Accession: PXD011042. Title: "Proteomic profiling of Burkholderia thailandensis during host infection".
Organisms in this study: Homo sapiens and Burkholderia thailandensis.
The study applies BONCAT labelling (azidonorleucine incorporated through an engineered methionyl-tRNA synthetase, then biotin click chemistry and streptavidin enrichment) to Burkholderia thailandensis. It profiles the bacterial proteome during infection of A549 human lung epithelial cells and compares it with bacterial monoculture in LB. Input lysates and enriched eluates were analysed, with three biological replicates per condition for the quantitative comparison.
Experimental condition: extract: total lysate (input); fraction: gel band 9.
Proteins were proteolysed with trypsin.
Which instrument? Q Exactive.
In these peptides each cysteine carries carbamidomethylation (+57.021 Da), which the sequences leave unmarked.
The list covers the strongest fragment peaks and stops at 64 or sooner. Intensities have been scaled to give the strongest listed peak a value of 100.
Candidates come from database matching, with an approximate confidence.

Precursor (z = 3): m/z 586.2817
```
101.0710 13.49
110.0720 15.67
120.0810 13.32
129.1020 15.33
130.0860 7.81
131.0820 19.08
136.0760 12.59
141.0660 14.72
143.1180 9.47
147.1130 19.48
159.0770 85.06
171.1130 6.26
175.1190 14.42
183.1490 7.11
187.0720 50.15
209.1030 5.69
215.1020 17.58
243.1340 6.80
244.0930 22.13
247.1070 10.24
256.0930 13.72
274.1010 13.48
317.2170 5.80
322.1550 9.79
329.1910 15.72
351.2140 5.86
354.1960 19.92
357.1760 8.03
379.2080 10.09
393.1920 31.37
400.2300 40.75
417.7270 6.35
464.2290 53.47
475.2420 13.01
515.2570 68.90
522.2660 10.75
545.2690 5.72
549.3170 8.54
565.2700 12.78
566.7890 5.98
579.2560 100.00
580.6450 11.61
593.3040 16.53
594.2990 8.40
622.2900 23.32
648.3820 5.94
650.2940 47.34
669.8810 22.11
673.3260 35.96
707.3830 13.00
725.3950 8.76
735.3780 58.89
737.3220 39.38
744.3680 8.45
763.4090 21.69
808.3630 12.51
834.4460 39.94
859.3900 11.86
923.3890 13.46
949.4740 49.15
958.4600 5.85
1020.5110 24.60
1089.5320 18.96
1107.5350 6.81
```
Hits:
- DAGLAHGIVDASADAAM[+15.9949]R (0.99)
Mass error: +1.3 ppm
Intensity explained: 79%
Cleavages seen: 15 of 17
Source protein: D-alanine--poly(Phosphoribitol) ligase, subunit 1 (dltA, A0AAW9CVL2)
Position in protein: 104-121
Species: Burkholderia thailandensis
Neutral mass: 1755.823 Da
Order taken from the database: D1-A2, A5-H6
Annotated peaks:
ion	m/z
immonium H	110.0720
int GL-CO	143.1180
a2	159.0770
int GL	171.1130
y1	175.1190
b2	187.0720
int AH	209.1030
int VD	215.1020
b3	244.0930
int DAS-H2O	256.0930
int DAS	274.1010
y2	322.1550
y3-CH4SO	329.1910
b4	357.1760
int GLAH	379.2080
y3	393.1920
y4-CH4SO	400.2300
b9^2+	417.7270
y4	464.2290
b10^2+	475.2420
y5-CH4SO	515.2570
b12-H2O^2+	545.2690
b6	565.2700
y5	579.2560
a7	594.2990
b7	622.2900
y6	650.2940
y7-CH4SO	673.3260
a8	707.3830
b8	735.3780
y7	737.3220
y8-CH4SO	744.3680
y8	808.3630
b9	834.4460
y9-CH4SO	859.3900
y9	923.3890
b10	949.4740
y10-CH4SO	958.4600
b11	1020.5110
b12-H2O	1089.5320
b12	1107.5350